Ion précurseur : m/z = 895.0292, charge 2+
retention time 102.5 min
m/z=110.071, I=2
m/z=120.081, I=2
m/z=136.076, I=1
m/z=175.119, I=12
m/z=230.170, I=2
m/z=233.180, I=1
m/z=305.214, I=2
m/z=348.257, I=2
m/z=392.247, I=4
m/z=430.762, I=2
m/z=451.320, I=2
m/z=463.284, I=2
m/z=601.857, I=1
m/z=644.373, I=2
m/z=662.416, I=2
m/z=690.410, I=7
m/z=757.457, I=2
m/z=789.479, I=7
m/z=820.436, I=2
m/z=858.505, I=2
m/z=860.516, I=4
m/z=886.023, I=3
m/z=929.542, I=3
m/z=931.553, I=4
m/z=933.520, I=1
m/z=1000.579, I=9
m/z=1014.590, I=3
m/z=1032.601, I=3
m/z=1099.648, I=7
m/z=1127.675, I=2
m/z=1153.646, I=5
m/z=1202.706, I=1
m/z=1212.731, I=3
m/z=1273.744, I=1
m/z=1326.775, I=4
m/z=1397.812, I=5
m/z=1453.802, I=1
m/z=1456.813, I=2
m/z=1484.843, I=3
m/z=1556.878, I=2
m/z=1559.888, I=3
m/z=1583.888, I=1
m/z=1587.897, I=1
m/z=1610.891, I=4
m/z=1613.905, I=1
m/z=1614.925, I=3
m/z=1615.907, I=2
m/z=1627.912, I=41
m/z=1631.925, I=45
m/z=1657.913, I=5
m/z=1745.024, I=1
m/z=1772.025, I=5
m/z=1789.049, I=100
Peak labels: 175.119 y1, 644.373 y6, 757.457 y7, 858.505 y8, 929.542 y9, 1000.579 y10, 1099.648 y11, 1212.731 y12, 1326.775 y13, 1397.812 y14, 392.247 b1, 463.284 b2, 690.410 b4, 789.479 b5, 860.516 b6, 931.553 b7, 1032.601 b8, 1202.706 b10, 1273.744 b11, 1014.590 b8-H2O, 1127.675 b9-H2O, 662.416 a4, 886.023 prec-H2O++, 1789.049 prec, 305.214 cleaved tag
ID: [TMTpro]-SANLVAATLGAILN[Deamidated]R
Probability correct: 95%
Precursor error: +0.5 ppm | Share of listed intensity explained: 57% | Protein: Hexokinase-1 (Hk1, P05708) | Taxon: Rattus norvegicus | Precursor neutral mass: 1788.044 Da | Residues whose order the peaks leave open: I12-N14

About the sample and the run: organism=Rattus norvegicus. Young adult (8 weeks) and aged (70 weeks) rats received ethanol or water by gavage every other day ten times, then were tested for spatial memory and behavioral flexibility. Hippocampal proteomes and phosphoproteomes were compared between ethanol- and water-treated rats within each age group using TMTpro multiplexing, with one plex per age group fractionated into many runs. Sample details: material: hippocampus; time: aged (70 weeks old at start); tmt mix: ethanol gavage and water gavage rats; fraction: 20. The enzyme used for digestion was trypsin. Instrument of acquisition: Q Exactive HF.